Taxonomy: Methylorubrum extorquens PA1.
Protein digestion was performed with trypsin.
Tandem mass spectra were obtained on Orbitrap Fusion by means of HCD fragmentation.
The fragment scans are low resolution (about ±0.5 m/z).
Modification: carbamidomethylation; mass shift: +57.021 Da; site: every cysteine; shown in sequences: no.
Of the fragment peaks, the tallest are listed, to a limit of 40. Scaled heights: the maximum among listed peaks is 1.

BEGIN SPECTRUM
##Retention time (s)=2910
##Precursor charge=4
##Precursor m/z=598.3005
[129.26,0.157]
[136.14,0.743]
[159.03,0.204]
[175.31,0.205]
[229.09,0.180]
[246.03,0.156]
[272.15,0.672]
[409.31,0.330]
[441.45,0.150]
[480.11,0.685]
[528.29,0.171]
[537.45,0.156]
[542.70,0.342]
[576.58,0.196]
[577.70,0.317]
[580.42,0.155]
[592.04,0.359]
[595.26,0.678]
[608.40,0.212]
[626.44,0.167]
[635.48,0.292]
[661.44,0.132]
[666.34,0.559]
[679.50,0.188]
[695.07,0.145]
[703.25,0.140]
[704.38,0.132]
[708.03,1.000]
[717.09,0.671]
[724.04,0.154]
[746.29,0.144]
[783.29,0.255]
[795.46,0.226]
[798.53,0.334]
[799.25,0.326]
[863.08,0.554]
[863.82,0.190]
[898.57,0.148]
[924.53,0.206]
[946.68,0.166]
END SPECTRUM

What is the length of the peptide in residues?
Number of residues: 22.

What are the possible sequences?
KPVDPAAPVAHVSYYEADAYAR [0.99]

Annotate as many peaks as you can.
136.14 → immonium Y
175.31 → y1
246.03 → y2
409.31 → y3
480.11 → y4 or y8²⁺
537.45 → b5
542.70 → b11²⁺
580.42 → a6
592.04 → b12²⁺
595.26 → y5
608.40 → b6
626.44 → b13-H2O²⁺
635.48 → b13²⁺
661.44 → b7-H2O or b19³⁺
666.34 → y6
679.50 → b7
708.03 → b14-H2O²⁺
717.09 → b14²⁺
795.46 → y7
798.53 → b15²⁺
863.08 → b16²⁺
898.57 → b17²⁺
946.68 → b10

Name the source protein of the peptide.
Sulfatase-modifying factor enzyme-like domain-containing protein (TK0001_2515, A0A2N9AP27), residues 298 to 319.

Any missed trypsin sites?
None present.